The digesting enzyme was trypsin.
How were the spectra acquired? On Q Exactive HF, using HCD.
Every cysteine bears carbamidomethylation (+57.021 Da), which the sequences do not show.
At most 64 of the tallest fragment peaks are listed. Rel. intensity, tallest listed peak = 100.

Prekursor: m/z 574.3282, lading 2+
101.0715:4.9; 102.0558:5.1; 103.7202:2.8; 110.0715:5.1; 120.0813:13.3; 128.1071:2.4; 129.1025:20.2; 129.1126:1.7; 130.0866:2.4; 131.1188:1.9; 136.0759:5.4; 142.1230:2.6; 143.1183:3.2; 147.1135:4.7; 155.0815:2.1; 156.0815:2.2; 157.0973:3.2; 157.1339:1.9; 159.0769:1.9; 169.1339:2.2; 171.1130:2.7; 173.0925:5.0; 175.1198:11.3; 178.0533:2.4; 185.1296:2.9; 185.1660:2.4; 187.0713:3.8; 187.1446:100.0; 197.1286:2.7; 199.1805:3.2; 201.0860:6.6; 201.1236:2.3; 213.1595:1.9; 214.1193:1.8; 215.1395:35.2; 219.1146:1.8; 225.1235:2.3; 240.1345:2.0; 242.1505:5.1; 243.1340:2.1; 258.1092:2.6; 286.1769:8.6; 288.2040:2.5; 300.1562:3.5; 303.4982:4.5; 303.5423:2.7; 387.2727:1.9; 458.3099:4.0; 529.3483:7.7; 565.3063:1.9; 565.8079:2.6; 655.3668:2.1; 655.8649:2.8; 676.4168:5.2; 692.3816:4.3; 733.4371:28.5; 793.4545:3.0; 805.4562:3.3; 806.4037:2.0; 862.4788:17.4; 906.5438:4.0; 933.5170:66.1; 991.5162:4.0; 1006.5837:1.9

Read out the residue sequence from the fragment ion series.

The precursor's neutral mass is 1146.642 Da, given m/z 574.3282 and charge 2+.

y ladder as read from the C-terminus, with water plus a proton (19.018) as the base:
y1 175.1198: +156.1020 = R
y2 288.2040: +113.0842 = L/I
y3 387.2727: +99.0687 = V
y4 458.3099: +71.0372 = A
y5 529.3483: +71.0384 = A
y6 676.4168: +147.0685 = F
y7 733.4371: +57.0203 = G
y8 862.4788: +129.0417 = E
y9 933.5170: +71.0382 = A
Remainder from the last y ion to MH+: 214.13 = possibly L/I + T (order not shown)

b ladder (N-terminus first), start = proton (1.007):
b2 215.1395: +214.1322 = possibly L/I + T (order not shown)
b3 286.1769: +71.0374 = A

So far the sequence reads <214.1322>AEGFAAVLR, with masses in place of the unread parts. Mass does not tell L from I, so L stands for either.

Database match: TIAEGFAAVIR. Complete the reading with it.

The gap of 214.1322 is TI, calculated 214.132.
The peptide's calculated mass is 1146.640 Da.

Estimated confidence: confident, 99%
Fragment matches: 102.0558 -> imm. E, 120.0813 -> imm. F, 129.1126 -> imm. R, 143.1183 -> int. AV-CO, 157.1339 -> int. IA-CO, 159.0769 -> int. EG-CO, 171.1130 -> int. AV, 173.0925 -> int. AE-CO, 175.1198 -> y1+, 185.1296 -> int. IA, 185.1660 -> int. VI-CO, 187.0713 -> int. EG, 187.1446 -> a2+, 197.1286 -> b2-H2O+, 201.0860 -> int. AE, 213.1595 -> int. VI, 215.1395 -> b2+, 219.1146 -> int. FA, 242.1505 -> int. AAV, 258.1092 -> int. AEG, 286.1769 -> b3+, 288.2040 -> y2+, 387.2727 -> y3+, 458.3099 -> y4+, 529.3483 -> y5+, 676.4168 -> y6+, 733.4371 -> y7+, 862.4788 -> y8+, 933.5170 -> y9+